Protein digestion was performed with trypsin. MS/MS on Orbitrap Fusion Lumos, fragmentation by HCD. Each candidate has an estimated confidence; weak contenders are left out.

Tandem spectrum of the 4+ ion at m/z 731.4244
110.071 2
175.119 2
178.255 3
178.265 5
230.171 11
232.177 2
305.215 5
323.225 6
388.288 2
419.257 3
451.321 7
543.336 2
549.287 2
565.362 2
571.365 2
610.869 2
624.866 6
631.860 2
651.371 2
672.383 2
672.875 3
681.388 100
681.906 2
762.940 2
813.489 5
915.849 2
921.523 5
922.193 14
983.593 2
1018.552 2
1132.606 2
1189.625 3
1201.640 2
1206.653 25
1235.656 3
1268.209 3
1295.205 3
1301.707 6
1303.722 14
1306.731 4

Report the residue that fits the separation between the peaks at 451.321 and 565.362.
Subtraction gives 114.041, which matches the residue mass of asparagine (N) (114.043).

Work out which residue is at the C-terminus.
K, that is, lysine.

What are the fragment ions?
y1 +K(tmtpro) = 451.321, y2 +N = 565.362, y5²⁺ +GSK(tmtpro) = 571.365, b5²⁺ = 543.336, b6²⁺ +Y = 624.866, b8²⁺ +IY = 762.940, intact tag = 305.215

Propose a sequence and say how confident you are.
(tmtpro)-SGK(tmtpro)GFYIYQEGSK(tmtpro)NK(tmtpro)
Chance of being right: 99%
Other candidates: nothing close